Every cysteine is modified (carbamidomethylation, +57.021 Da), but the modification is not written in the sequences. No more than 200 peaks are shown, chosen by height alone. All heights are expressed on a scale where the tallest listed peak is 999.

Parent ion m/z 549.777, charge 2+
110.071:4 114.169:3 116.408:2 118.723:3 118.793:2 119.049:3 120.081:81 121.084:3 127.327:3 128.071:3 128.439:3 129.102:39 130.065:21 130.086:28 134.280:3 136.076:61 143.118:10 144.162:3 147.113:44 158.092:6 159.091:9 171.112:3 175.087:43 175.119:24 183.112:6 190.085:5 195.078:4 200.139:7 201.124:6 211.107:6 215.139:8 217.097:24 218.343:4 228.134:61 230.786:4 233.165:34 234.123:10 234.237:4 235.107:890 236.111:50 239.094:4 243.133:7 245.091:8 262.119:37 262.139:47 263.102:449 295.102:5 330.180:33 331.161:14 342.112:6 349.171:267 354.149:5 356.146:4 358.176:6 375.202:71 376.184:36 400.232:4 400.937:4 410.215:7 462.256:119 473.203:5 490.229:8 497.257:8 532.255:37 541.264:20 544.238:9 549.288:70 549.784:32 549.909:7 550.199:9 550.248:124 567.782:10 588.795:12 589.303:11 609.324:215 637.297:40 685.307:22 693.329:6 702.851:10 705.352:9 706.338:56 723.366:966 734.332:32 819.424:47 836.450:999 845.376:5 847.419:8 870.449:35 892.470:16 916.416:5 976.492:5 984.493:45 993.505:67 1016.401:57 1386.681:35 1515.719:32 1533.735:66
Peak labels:
147.113: y1 +K
262.139: y2 +D
349.171: y3 +S
462.256: y4 +I
609.324: y5 +F
723.366: y6 +N
836.450: y7 +I
263.102: b2 +DF
376.184: b3 +I
490.229: b4 +N
637.297: b5 +F
129.102: y1-H2O
130.086: y1-NH3
331.161: y3-H2O
705.352: y6-H2O
706.338: y6-NH3
819.424: y7-NH3
410.215: y7-NH3^2+
245.091: b2-H2O
358.176: b3-H2O
473.203: b4-NH3
235.107: a2
541.264: precursor-NH3^2+
183.112: int(IS-H2O)
200.139: int(IN-CO)
201.124: int(IS)
228.134: int(IN)
234.123: int(NF-CO)
262.119: int(NF)
375.202: int(FIN)
120.081: Imm-F
121.084: Imm-F isotope
236.111: a2 isotope
Proposed peptide: DFINFISDK
Match probability: 99%
Not ruled out: n/a
Modifications: none
Molecular formula: C51H75N11O16
Calculated mass: 1097.5393 Da
Share of listed intensity explained: 80%
Organism: Homo sapiens
Precursor neutral mass: 1097.539 Da
Order not shown by the fragments: D1-F2

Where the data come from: The analysed material came from Homo sapiens. The peptides come from proteins digested with trypsin. Mass spectrometer used: Orbitrap Fusion Lumos. Peaks come from MaxQuant's processed lists, in which most multiply charged fragments are given as 1+.